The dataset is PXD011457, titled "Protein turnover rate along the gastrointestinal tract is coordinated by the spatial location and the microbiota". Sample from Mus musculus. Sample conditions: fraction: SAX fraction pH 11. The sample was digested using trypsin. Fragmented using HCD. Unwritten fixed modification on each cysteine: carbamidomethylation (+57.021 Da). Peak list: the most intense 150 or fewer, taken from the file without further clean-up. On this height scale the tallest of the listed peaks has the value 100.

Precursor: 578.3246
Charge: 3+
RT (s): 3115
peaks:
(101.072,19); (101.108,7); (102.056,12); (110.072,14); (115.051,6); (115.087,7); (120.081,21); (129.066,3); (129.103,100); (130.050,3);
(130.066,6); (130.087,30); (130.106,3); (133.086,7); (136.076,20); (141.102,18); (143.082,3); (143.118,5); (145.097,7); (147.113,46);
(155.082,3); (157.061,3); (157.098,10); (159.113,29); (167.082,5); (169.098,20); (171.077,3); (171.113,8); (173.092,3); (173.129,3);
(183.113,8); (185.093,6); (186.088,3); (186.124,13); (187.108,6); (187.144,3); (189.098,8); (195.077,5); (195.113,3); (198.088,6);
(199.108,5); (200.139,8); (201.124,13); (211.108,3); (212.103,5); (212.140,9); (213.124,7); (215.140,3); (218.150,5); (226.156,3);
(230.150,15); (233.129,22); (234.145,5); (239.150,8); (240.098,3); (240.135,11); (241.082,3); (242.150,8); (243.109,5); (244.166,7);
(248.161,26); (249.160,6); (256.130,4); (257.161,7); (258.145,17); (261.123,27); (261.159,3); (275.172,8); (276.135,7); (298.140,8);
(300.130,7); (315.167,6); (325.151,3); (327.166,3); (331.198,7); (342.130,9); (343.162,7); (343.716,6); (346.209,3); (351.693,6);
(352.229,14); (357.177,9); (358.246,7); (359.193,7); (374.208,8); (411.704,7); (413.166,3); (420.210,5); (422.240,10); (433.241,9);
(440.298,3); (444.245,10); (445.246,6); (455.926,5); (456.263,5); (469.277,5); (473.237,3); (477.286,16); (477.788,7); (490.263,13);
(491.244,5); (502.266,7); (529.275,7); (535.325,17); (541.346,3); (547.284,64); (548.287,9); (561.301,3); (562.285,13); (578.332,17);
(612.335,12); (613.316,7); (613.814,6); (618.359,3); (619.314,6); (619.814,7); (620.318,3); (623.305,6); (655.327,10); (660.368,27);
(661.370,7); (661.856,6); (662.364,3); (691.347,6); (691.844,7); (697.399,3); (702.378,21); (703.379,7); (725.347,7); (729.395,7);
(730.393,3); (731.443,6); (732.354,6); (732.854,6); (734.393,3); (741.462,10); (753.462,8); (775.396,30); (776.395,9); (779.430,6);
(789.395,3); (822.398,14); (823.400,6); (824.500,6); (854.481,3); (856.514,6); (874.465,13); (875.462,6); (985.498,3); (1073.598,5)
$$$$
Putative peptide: KTKPYIQVDIGGGQTK, 0.99
Modifications: none
Formula: C77H129N21O24
Precursor mass error: +0.0 ppm
From protein: Endoplasmic reticulum chaperone BiP (Hspa5, P20029)
Position in protein: 124-139
Protein's organism: Mus musculus
Observed mass: 1731.952 Da
Residues the ladder does not order: K1-T2, P4-Y5, G13-Q14
Peak annotations:
- 101.072: imm(Q)
- 101.108: a1
- 129.103: y1-H2O
- 130.087: y1-NH3
- 136.076: imm(Y)
- 147.113: y1
- 171.113: b3-NH3(2+)
- 212.140: b2-H2O
- 213.124: b2-NH3
- 230.150: b2
- 243.109: int(GGQ)
- 248.161: y2
- 300.130: int(GGGQ)
- 343.162: int(QVD)
- 358.246: b3
- 359.193: y3-NH3
- 374.208: int(PYI)
- 433.241: y4
- 473.237: y5-NH3
- 490.263: y5
- 502.266: int(PYIQ)
- 529.275: y6-H2O
- 547.284: y6
- 548.287: y6 isotope
- 618.359: b5
- 660.368: y7
- 661.370: y7 isotope
- 731.443: b6
- 775.396: y8
- 776.395: y8 isotope
- 874.465: y9
- 875.462: y9 isotope
- 985.498: y10-NH3
- 1073.598: b9